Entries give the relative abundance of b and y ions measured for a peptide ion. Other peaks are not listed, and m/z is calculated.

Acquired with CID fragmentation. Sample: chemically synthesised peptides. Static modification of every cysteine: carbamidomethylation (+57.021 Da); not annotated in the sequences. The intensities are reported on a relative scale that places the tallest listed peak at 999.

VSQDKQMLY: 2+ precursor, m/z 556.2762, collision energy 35
182.081 340 y1+
187.108 30 b2+
279.648 10 b5++
295.165 230 y2+
315.166 10 b3+
409.197 80 b7++
426.206 50 y3+
430.193 100 b4+
463.226 290 y7++
465.739 919 b8++
506.742 110 y8++
682.359 60 y5+
686.347 110 b6+
797.386 140 y6+
817.387 509 b7+
925.445 100 y7+
930.471 999 b8+
1012.477 40 y8+

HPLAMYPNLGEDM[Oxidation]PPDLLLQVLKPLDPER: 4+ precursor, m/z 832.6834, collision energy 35
357.176 10 b6++
401.214 70 y3+
427.740 10 y7++
462.723 20 b8++
484.282 10 y8++
511.984 20 y13+++
519.266 50 b9++
547.776 30 b10++
550.281 30 b5+
597.846 10 y10++
612.298 50 b11++
615.028 340 y16+++
629.325 20 y5+
654.388 30 y11++
664.040 80 y17+++
669.811 100 b12++
702.382 120 y18+++
710.930 40 y12++
713.344 160 b6+
726.378 70 y6+
743.329 230 b13++
745.396 70 y19+++
764.403 50 y20+++
767.472 40 y13++
791.855 40 b14++
802.098 40 y21+++
810.397 70 b7+
824.985 30 y14++
840.381 10 b15++
854.473 20 y7+
868.118 20 b23+++
872.463 110 y23+++
873.512 140 y15++
897.895 40 b16++
900.469 20 b24+++
922.038 999 y16++
924.440 170 b8+
926.818 40 y24+++
938.164 50 b25+++
954.437 40 b17++
967.557 20 y8+
970.498 40 y25+++
976.506 20 b26+++
994.177 30 y26+++
995.556 200 y17++
1010.979 40 b18++
1031.871 40 y27+++
1037.524 110 b9+
1051.871 20 b28+++
1053.069 250 y18++
1064.222 30 y28+++
1066.625 20 y9+
1094.545 50 b10+
1117.590 90 y19++
1131.550 30 b20++
1146.101 180 y20++
1223.588 60 b11+
1237.627 10 b22++
1338.615 10 b12+
1485.650 30 b13+

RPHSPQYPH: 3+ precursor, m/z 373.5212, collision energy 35
156.077 130 y1+
196.114 30 b3++
239.630 140 b4++
253.130 60 y2+
254.161 729 b2+
272.629 10 y4++
288.156 10 b5++
321.156 999 y5++
352.185 120 b6++
364.672 130 y6++
391.220 100 b3+
416.193 70 y3+
433.717 809 b7++
478.252 599 b4+
481.728 10 y8++
482.243 160 b8++
544.251 30 y4+
641.304 200 y5+
728.336 20 y6+
866.427 10 b7+

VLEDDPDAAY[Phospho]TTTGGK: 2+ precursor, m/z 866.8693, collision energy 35
261.156 10 y3+
342.202 70 b3+
362.203 40 y4+
457.229 40 b4+
463.251 30 y5+
564.299 130 y6+
572.256 260 b5+
581.245 90 y11++
638.758 10 y12++
669.309 20 b6+
696.272 50 y13++
760.793 210 y14++
784.336 90 b7+
807.328 270 y7+
817.335 220 y15++
855.373 90 b8+
878.366 170 y8+
926.410 110 b9+
949.403 160 y9+
1064.430 60 y10+
1161.482 999 y11+
1169.440 80 b10+
1270.488 20 b11+
1276.509 190 y12+
1371.535 20 b12+
1391.536 160 y13+
1472.583 20 b13+
1520.579 40 y14+
1529.604 10 b14+

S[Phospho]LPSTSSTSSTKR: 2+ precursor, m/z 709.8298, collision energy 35
477.746 20 y9++
491.294 10 y4+
569.789 999 y11++
578.326 20 y5+
626.331 220 y12++
653.254 20 b6+
679.373 40 y6+
766.405 40 y7+
853.437 50 y8+
954.485 60 y9+
1041.517 60 y10+
1138.570 20 y11+